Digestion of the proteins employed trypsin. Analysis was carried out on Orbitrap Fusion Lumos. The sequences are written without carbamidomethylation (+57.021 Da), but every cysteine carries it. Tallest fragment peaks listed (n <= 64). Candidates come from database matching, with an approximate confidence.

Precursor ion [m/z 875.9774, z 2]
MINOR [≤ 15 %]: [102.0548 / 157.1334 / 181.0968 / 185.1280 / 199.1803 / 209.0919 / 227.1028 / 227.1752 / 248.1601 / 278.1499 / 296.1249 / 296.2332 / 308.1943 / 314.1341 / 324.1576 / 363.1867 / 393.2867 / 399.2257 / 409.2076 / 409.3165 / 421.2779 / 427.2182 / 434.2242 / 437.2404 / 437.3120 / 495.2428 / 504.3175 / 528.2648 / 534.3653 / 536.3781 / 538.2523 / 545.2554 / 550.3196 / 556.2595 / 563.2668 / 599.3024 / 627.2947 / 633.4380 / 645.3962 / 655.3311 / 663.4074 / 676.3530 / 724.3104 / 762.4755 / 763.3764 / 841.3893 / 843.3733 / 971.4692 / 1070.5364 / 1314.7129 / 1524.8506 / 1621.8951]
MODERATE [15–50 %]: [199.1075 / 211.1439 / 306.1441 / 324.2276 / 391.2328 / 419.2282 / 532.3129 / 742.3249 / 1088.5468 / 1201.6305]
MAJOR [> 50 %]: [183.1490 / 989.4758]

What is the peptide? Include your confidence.
EPPIIIVPESLEADTK
Estimated confidence: almost certain, 99%
Other possibilities: none close

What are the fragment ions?
102.0548 a1; 183.1490 internal PI-CO; 199.1075 a2; 199.1803 internal II-CO; 209.0919 b2-H2O; 211.1439 internal PI; 227.1028 b2; 227.1752 internal II; 248.1601 y2; 296.1249 internal PES-H2O; 306.1441 b3-H2O; 308.1943 internal PPI; 314.1341 internal PES; 324.1576 b3; 324.2276 internal PII; 363.1867 y3; 419.2282 b4-H2O; 421.2779 internal PPII; 427.2182 internal PESL; 434.2242 y4; 437.2404 b4; 437.3120 internal PIII; 495.2428 y9²⁺; 532.3129 b5-H2O; 534.3653 internal PPIII; 536.3781 internal PIIIV; 545.2554 y5-H2O; 550.3196 b5; 556.2595 internal PESLE; 563.2668 y5; 627.2947 internal PESLEA; 645.3962 b6-H2O; 663.4074 b6; 676.3530 y6; 762.4755 b7; 763.3764 y7; 971.4692 y9-H2O; 989.4758 y9; 1070.5364 y10-H2O; 1088.5468 y10; 1201.6305 y11; 1314.7129 y12; 1524.8506 y14; 1621.8951 y15

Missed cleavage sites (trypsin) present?
Zero.

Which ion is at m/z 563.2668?
At m/z 563.2668: y5, corresponding to the last 5 residues (EADTK), charge 1+.